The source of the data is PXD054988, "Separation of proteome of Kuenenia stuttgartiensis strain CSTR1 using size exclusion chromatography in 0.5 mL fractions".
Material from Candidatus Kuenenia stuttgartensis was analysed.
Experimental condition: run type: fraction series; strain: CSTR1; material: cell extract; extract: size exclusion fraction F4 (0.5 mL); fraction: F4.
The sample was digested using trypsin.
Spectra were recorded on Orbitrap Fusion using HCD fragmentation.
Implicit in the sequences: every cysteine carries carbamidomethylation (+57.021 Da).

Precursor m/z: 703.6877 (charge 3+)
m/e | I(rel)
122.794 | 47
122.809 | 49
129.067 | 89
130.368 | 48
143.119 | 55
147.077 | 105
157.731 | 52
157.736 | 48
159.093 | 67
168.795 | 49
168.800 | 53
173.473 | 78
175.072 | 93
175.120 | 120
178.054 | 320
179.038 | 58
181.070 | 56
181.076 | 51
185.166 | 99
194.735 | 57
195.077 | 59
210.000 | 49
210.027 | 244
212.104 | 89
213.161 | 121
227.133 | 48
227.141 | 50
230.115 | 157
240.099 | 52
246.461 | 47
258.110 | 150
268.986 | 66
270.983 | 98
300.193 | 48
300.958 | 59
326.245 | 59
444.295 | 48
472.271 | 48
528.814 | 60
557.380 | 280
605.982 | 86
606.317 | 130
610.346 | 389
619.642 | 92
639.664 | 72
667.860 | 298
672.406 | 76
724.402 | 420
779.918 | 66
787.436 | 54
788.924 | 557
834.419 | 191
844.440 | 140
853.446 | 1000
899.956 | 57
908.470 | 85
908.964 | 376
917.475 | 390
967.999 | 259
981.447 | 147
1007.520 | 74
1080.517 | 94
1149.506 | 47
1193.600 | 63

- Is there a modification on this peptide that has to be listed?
  No, none to report.

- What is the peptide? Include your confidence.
  SSTQEELDYLRDDLGLVR 99%

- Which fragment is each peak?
  a2 at 147.077; b2 at 175.072; y1 at 175.120; int(LV-28) at 185.166; int(TQ-18) at 212.104; int(LV) at 213.161; int(TQ) at 230.115; b3-18 at 258.110; y4 at 444.295; y8^2 at 472.271; y9^2 at 528.814; y5 at 557.380; y10^2 at 610.346; y11^2 at 667.860; y6 at 672.406; y12^2 at 724.402; y13-18^2 at 779.918; y7 at 787.436; y13^2 at 788.924; y14-18^2 at 844.440; y14^2 at 853.446; y15-18^2 at 908.470; y15-17^2 at 908.964; y15^2 at 917.475; y16^2 at 967.999; b10-17 at 1149.506

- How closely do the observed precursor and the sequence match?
  Against the calculated m/z of 703.6868, the error is +1.3 ppm.

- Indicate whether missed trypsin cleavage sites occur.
  Yes; the enzyme missed 1, after R11.

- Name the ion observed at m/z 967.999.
  The ion observed at m/z 967.999 is y16^2. It represents the last 16 residues (TQEELDYLRDDLGLVR), charge 2+.